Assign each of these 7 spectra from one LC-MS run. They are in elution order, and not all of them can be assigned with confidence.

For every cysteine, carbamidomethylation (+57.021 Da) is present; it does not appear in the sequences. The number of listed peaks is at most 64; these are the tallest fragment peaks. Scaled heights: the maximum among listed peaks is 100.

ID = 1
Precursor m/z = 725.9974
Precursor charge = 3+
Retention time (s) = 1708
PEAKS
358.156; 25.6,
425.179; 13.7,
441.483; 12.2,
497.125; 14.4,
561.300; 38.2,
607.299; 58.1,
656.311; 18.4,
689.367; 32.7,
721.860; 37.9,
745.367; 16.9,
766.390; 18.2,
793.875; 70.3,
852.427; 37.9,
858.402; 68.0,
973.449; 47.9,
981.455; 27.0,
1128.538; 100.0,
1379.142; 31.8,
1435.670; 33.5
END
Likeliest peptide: ETTEEGSGEKFEYQAEVSR (99%)
Chemical formula: C91H138N24O38; Error: +4.6 ppm; Intensity explained: 65%; Bonds covered: 9 of 18
Matched peaks: y9 1128.538, y14(2+) 793.875, y15(2+) 858.402, y17(2+) 973.449, y5 561.300, y12(2+) 721.860, y7 852.427, y6 689.367, y8 981.455

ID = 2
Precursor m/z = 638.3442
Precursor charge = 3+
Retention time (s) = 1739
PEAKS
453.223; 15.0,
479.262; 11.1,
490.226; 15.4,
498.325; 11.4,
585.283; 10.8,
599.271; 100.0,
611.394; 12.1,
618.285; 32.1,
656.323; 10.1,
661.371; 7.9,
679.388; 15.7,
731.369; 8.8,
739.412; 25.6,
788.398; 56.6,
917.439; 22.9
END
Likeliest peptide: VGKNVIIANSEGIQEADR (90%)
Chemical formula: C80H137N25O29; Error: +4.9 ppm; Intensity explained: 42%; Bonds covered: 6 of 17
Matched peaks: y7 788.398, y5 618.285, y8 917.439, y4 490.226, b6 611.394, y6 731.369

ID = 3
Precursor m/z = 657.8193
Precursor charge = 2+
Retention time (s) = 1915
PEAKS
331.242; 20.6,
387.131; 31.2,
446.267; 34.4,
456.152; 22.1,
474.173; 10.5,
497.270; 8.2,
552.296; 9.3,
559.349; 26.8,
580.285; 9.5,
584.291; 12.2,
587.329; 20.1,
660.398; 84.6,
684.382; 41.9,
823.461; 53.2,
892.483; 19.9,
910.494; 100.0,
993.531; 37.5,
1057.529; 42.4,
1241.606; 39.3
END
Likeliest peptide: EQM[Oxidation]SYTIDALK (99%)
Chemical formula: C56H91N13O21S; Error: +5.1 ppm; Intensity explained: 68%; Bonds covered: 6 of 10
Matched peaks: y8 910.494, y6 660.398, y7 823.461, y9 1057.529, y9-64 993.531, y4 446.267, y5 559.349, y8-18 892.483, y10-18(2+) 584.291, b4-18 474.173

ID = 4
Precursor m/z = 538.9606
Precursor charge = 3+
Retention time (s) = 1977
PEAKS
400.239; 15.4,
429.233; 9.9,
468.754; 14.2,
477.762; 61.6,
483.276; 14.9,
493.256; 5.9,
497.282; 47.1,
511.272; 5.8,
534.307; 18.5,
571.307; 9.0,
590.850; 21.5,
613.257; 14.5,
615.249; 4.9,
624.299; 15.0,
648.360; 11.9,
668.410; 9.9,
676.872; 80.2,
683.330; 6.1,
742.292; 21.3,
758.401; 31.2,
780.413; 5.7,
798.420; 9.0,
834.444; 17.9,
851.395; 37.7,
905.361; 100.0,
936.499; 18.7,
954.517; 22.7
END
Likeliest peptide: VYGDIIPPNLSDRR (90%)
Chemical formula: C71H115N21O22; Error: +4.6 ppm; Intensity explained: 48%; Bonds covered: 6 of 13
Matched peaks: y12(2+) 676.872, y8(2+) 477.762, b7 758.401, y8 954.517, y10(2+) 590.850, y8-18 936.499, y9(2+) 534.307, internal-PPNLSD 624.299, y8-18(2+) 468.754, y11(2+) 648.360, y7(2+) 429.233

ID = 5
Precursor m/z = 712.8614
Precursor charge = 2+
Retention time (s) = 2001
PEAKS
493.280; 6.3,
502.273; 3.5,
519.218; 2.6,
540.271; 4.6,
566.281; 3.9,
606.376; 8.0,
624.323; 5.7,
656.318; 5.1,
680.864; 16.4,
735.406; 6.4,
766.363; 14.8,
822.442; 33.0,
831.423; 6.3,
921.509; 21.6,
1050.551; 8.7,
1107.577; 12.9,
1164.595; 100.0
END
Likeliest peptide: LM[Oxidation]GGEVSELQFAK (99%)
Chemical formula: C62H101N15O21S; Error: +4.6 ppm; Intensity explained: 83%; Bonds covered: 8 of 12
Matched peaks: y11 1164.595, y7 822.442, y8 921.509, precursor-64(2+) 680.864, y10 1107.577, y9 1050.551, y6 735.406, y4 493.280, y12-64(2+) 624.323, y12(2+) 656.318

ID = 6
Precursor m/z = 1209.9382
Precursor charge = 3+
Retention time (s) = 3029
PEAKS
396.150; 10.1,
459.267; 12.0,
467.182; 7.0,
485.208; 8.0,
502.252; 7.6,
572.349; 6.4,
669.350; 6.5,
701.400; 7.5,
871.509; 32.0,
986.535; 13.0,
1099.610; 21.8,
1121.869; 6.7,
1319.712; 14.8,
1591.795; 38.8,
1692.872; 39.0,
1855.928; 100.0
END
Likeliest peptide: QSQSAPLTVEEQIM[Oxidation]TIYTGTNGYLDGLEIGQVR (90%)
Chemical formula: C156H251N41O56S; Error: +4.2 ppm; Intensity explained: 91%; Bonds covered: 10 of 32
Matched peaks: y17 1855.928, y16 1692.872, y15 1591.795, y8 871.509, y10 1099.610, y12 1319.712, y9 986.535, y4 459.267, b5-17 485.208, y6 701.400, internal-PLTVEE 669.350, y5 572.349

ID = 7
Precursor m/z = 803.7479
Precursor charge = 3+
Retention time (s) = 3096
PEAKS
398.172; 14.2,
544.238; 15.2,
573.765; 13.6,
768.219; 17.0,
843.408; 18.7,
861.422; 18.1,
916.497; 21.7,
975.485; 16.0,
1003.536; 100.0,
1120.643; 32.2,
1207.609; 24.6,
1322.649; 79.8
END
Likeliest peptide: EAQSFLQGIIDGFSIDDALEIK (60%); else other (40%)
Matched peaks: y9 1003.536, y12 1322.649, y11 1207.609, y8 916.497, b8-18 843.408, b8 861.422, b4-18 398.172

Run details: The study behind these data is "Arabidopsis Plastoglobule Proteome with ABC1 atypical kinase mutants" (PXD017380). Organism: Arabidopsis thaliana. The sample: strain: Col-0; time: 2.5 weeks growth; medium: soil, 16 hour photoperiod. Digestion: trypsin. The peptides were measured on Q Exactive.